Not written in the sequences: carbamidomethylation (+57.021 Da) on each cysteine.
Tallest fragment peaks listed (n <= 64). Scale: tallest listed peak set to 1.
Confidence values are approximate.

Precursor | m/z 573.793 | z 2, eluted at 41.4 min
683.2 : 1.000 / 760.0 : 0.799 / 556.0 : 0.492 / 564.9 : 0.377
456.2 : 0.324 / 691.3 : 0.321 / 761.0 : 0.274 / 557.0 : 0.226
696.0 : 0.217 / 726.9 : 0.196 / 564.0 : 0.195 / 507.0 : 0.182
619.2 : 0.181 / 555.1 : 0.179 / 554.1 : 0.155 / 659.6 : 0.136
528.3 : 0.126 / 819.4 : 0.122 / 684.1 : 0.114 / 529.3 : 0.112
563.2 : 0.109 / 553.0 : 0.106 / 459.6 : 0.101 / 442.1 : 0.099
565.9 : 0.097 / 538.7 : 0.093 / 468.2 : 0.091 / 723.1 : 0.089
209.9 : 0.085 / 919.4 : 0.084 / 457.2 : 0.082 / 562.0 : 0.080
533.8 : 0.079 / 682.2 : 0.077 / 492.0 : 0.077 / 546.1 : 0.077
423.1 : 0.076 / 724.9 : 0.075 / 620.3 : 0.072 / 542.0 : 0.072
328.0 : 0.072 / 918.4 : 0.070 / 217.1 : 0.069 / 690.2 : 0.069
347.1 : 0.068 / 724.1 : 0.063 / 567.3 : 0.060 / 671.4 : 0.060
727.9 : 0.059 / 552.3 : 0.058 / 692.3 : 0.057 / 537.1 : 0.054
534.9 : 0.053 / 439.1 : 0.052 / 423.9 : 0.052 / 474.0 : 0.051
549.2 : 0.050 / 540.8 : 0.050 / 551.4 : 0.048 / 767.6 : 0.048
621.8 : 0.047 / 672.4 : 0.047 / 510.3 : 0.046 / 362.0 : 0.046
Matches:
1. DIVEAYPSPR (high)
Formula: C51H79N13O17 | Intensity explained: 22% | Bond coverage: 5 of 9 | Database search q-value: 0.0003 | Observed mass: 1145.571 Da | Order taken from the database: D1-I2, P7-R10
Fragment annotation: precursor-H2O^2+ (564.9); y4 (456.2); b6 (691.3); y5 (619.2); b5 (528.3); y7 (819.4); y8^2+ (459.6); b4 (457.2); y5 isotope (620.3); b3 (328.0); y8 (918.4); b6 isotope (692.3)

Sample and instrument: The protease here was trypsin. Peptides were fragmented with CID. Fragment masses are of low resolution, good to about 0.5 m/z.